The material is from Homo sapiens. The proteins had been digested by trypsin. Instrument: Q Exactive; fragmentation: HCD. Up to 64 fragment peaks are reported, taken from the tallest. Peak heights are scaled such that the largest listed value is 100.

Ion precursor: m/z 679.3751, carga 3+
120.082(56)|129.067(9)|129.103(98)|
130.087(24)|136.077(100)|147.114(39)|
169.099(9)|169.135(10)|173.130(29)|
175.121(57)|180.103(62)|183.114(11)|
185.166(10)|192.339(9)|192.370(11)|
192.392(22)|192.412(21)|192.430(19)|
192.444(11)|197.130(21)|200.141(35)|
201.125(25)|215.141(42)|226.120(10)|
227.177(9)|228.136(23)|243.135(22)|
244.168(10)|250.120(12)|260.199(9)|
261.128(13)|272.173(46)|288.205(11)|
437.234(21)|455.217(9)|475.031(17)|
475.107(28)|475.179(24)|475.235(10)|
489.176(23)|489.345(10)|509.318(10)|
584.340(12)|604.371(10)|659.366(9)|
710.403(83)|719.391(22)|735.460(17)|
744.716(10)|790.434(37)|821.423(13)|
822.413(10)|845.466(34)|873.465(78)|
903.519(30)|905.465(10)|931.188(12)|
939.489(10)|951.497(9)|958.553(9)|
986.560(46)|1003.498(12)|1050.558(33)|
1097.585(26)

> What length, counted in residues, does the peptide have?
The peptide is 18 residues long.

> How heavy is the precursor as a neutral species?
Take the m/z, subtract 1.00728, multiply what remains by 3, and you get 2035.103 Da.

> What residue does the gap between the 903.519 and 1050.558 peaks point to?
The two peaks differ by 147.039; this matches methionine (M) with oxidation, residue mass 147.035.

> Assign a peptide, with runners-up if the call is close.
ARAPISNYIM[+15.9949]LADTDKIK (high)

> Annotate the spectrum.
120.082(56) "?"|129.067(9) "?"|129.103(98) "y1-H2O"|
130.087(24) "y1-NH3"|136.077(100) "imm Y"|147.114(39) "y1"|
169.099(9) "?"|169.135(10) "?"|173.130(29) "?"|
175.121(57) "?"|180.103(62) "?"|183.114(11) "?"|
185.166(10) "?"|192.339(9) "?"|192.370(11) "?"|
192.392(22) "?"|192.412(21) "?"|192.430(19) "?"|
192.444(11) "?"|197.130(21) "?"|200.141(35) "?"|
201.125(25) "?"|215.141(42) "?"|226.120(10) "?"|
227.177(9) "?"|228.136(23) "?"|243.135(22) "?"|
244.168(10) "?"|250.120(12) "?"|260.199(9) "y2"|
261.128(13) "?"|272.173(46) "?"|288.205(11) "?"|
437.234(21) "b8(2+)"|455.217(9) "?"|475.031(17) "?"|
475.107(28) "?"|475.179(24) "?"|475.235(10) "?"|
489.176(23) "?"|489.345(10) "?"|509.318(10) "b5"|
584.340(12) "?"|604.371(10) "y5"|659.366(9) "b12(2+)"|
710.403(83) "b7"|719.391(22) "y6"|735.460(17) "?"|
744.716(10) "?"|790.434(37) "y7"|821.423(13) "?"|
822.413(10) "?"|845.466(34) "a8"|873.465(78) "b8"|
903.519(30) "y8"|905.465(10) "?"|931.188(12) "?"|
939.489(10) "?"|951.497(9) "?"|958.553(9) "a9"|
986.560(46) "b9"|1003.498(12) "?"|1050.558(33) "y9"|
1097.585(26) "?"

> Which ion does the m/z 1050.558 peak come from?
What appears at m/z 1050.558 is y9, namely the last 9 residues (MLADTDKIK), charge 1+.

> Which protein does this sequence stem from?
Endoribonuclease Dicer (DICER1, Q9UPY3), residues 553 to 570.